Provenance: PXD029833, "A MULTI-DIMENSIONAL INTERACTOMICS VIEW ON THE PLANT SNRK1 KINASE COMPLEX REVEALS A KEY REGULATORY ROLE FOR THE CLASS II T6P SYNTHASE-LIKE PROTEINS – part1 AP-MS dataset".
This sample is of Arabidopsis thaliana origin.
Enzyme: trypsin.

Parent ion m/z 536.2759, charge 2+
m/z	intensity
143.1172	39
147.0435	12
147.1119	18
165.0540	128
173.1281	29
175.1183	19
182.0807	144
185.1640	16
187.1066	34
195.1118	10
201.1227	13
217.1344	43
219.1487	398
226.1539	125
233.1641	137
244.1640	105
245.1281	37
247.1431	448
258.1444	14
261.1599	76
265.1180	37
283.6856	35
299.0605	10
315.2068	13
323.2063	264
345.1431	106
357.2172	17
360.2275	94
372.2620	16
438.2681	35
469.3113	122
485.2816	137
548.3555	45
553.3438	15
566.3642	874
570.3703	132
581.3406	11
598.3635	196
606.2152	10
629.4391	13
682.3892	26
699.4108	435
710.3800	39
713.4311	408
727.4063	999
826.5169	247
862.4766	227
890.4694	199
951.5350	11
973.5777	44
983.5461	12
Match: RGTIGLEYY
How sure: confident, 98%
Formula: C49H74N12O15
Mass error: -2.2 ppm
Protein's organism: Arabidopsis thaliana
Neutral mass: 1070.537 Da
Cleavage: one end was not made by the enzyme
Order taken from the database: R1-G5
Matched peaks:
  182.08 y1
  345.14 y2
  485.28 b5
  570.37 a6
  581.34 b6-NH3
  598.36 b6
  699.41 a7
  710.38 b7-NH3
  727.41 b7
  862.48 a8
  890.47 b8